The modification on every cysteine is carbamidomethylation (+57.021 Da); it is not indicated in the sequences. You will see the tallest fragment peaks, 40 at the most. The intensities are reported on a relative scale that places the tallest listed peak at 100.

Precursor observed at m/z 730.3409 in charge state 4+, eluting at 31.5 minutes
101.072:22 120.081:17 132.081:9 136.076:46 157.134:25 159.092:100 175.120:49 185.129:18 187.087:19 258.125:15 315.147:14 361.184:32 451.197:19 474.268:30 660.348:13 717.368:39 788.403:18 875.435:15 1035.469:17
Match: LATTGQLYLAWQAGM(ox)DM(ox)CSAGWLADR 85%; or anything else 15%
Modifications: oxidation on M15 and oxidation on M17
Chemical formula: C126H192N34O40S3
Intensity explained: 88%
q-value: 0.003
From protein: Aggrecan core protein (ACAN, P16112)
Residues: 280-305
Taxon: Homo sapiens
Precursor neutral mass: 2917.334 Da
Residues the ladder does not order: L1-A2, T3-M17, A24-D25
Assigned peaks: [(175.120, "y1"), (361.184, "y3"), (474.268, "y4"), (660.348, "y5"), (717.368, "y6"), (788.403, "y7"), (875.435, "y8"), (1035.469, "y9"), (185.129, "b2"), (157.134, "a2"), (258.125, "int AW"), (315.147, "int WQ"), (101.072, "imm Q"), (136.076, "imm Y"), (159.092, "imm W")]

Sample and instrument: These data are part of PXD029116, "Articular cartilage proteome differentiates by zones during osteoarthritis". Sample origin: Homo sapiens. Recorded for this sample: material: articular cartilage; extract: deep zone. Digest: trypsin. Instrument: Q Exactive.